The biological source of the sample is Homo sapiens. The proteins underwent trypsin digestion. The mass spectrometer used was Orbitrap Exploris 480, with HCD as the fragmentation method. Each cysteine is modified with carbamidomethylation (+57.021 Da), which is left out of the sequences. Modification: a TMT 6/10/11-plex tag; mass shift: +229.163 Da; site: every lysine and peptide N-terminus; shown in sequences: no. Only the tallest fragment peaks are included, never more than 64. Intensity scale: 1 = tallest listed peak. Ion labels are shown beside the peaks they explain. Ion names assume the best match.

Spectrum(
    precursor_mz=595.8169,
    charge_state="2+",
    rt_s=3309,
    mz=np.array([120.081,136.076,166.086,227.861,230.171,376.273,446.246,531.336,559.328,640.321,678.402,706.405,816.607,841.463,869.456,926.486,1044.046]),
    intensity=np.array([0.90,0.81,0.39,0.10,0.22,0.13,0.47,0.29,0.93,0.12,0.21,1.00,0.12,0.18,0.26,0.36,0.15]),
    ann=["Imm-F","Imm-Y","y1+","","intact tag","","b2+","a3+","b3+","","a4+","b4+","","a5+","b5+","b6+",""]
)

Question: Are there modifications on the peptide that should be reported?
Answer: No, there is none to report.

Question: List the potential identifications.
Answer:
1. DTLFYGVF (almost certain)

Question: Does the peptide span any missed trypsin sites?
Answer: It has none.

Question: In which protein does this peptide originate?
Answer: Semaphorin-4B (SEMA4B, Q9NPR2), residues 337 to 344.